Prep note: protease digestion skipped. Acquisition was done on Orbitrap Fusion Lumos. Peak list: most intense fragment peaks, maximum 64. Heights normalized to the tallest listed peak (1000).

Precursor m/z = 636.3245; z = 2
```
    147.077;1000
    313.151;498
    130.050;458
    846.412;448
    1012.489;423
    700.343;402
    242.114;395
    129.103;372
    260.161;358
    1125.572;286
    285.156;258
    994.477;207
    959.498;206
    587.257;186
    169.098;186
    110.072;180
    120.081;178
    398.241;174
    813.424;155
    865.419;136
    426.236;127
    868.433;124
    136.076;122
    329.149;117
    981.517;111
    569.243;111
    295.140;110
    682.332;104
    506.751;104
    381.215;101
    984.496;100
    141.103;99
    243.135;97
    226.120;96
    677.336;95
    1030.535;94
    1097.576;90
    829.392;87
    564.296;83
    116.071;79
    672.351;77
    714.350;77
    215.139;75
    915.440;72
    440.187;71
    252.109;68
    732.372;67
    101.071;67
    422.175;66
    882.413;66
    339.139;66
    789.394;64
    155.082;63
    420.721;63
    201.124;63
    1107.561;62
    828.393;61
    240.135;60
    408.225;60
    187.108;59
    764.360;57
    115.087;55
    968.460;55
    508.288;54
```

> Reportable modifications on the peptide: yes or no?
No, none.

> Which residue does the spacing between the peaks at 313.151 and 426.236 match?
With a residue mass of 113.084, leucine or isoleucine (L/I) matches the gap of 113.085.

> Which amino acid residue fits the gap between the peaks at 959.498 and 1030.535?
Gap 71.037: alanine (A), residue mass 71.037.

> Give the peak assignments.
147.08 -> y1, 260.16 -> y2, 732.37 -> y6, 789.39 -> y7, 846.41 -> y8, 959.50 -> y9, 1030.54 -> y10, 564.30 -> y11++, 242.11 -> b3, 313.15 -> b4, 426.24 -> b5, 677.34 -> b8, 865.42 -> b10, 1012.49 -> b11, 506.75 -> b11++, 1125.57 -> b12, 130.05 -> y1-NH3, 243.14 -> y2-NH3, 829.39 -> y8-NH3, 295.14 -> b4-H2O, 408.23 -> b5-H2O, 994.48 -> b11-H2O, 1107.56 -> b12-H2O, 285.16 -> a4, 398.24 -> a5, 984.50 -> a11, 1097.58 -> a12, 141.10 -> int. PA-CO, 155.08 -> int. GP, 169.10 -> int. PA, 226.12 -> int. GPA, 252.11 -> int. GGH, 339.14 -> int. GGHS, 101.07 -> immonium Q, 110.07 -> immonium H, 120.08 -> immonium F

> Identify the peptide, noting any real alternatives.
* SGPAIGGHSTFLQ, 0.99

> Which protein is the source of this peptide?
Alpha-endosulfine (LOC103520391, A0A1S3DKE3), residues 49 to 61.